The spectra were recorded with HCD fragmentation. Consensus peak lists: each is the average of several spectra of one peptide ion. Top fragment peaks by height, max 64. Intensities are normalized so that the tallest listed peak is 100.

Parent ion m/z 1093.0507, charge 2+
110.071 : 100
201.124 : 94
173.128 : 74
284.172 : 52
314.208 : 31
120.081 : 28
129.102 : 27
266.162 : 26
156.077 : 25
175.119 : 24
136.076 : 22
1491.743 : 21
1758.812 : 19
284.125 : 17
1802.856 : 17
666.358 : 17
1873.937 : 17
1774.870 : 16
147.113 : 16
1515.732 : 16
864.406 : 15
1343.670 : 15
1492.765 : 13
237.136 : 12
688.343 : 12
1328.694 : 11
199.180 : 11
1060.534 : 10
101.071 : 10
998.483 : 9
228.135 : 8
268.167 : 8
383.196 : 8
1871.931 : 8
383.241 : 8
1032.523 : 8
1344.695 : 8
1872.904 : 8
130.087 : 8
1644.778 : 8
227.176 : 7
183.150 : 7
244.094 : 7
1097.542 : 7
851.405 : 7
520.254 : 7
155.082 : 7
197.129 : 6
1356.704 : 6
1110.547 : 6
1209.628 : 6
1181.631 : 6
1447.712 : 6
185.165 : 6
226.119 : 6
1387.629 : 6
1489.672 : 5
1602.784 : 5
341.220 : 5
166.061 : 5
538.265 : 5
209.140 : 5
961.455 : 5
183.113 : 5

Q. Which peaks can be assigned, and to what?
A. imm. H (110.071), imm. F (120.081), y1-18 (129.102), y1-17 (130.087), imm. Y (136.076), y1 (147.113), internal PG (155.082), a2 (173.128), b2-18 (183.113), internal IL-28 (199.180), b2 (201.124), internal VH-28 (209.140), internal IL (227.176), internal LN (228.135), internal VH (237.136), internal NE (244.094), y2-18 (266.162), y2 (284.172), b3 (314.208), internal ILN (341.220), y3 (383.241), y6 (688.343), y7 (851.405), y8 (998.483), y9 (1097.542), y11 (1343.670), y11 iso1 (1344.695), y13 (1515.732), y14 (1644.778), y15 (1758.812), a16 (1774.870), b16 (1802.856)

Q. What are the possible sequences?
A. TVILNEGDFVVFYPGEVHK, carrying a sodium ion in place of a proton (+21.982 Da) at an undetermined site 0.99

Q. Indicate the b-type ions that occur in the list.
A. b2, b3 and b16.

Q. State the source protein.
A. Toxin-antitoxin biofilm protein TabA (tabA, P0AF96), residues 111 to 129.